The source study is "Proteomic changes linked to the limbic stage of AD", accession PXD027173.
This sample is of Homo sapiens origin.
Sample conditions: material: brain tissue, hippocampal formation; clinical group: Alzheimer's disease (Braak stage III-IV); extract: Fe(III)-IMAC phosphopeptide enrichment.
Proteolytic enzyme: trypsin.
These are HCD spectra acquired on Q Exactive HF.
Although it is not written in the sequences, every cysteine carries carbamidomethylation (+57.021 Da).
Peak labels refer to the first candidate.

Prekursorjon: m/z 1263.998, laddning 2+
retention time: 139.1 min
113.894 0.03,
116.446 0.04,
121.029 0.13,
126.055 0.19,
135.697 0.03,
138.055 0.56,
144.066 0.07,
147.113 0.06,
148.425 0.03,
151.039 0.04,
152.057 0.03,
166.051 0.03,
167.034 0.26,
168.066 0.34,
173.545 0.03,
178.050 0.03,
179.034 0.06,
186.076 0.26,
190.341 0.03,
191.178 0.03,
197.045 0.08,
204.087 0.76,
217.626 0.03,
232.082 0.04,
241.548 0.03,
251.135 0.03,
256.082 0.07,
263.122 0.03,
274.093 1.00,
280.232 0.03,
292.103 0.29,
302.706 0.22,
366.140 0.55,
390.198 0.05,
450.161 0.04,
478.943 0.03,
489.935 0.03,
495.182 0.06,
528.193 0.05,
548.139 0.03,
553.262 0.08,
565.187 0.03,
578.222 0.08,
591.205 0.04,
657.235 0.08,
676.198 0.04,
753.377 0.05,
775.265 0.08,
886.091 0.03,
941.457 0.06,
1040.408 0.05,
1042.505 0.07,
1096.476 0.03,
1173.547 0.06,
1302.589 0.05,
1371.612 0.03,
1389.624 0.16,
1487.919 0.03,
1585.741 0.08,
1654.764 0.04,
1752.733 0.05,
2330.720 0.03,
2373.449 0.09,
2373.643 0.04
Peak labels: 1389.62 y12, 1585.74 y14, 775.27 b7, 553.26 y4, 578.22 b6-H3PO4, 1042.51 y9, 941.46 y8, 1173.55 y10, 147.11 y1, 1752.73 y15, 1302.59 y11, 753.38 y6, 390.20 y3, 1040.41 b10-H3PO4, 676.20 b6, 1654.76 y15-H3PO4, 450.16 b5-H3PO4, 548.14 b5, 1096.48 y19++, 1371.61 y12-H2O
Candidates: {"[Gln->pyro-Glu]-QGS[Phospho]PDQVS[Phospho]PVSEMTSTSLYQDK": 0.99}
Chemical formula: C99H157N25O46P2S | Explained intensity: 17% | Bond coverage: 14 of 21 | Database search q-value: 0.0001 | Observed mass: 2525.981 Da | Order not shown by the fragments: Q1-S3, P4-D5, P9-V10, S15-T16, S17-L18, Q20-D21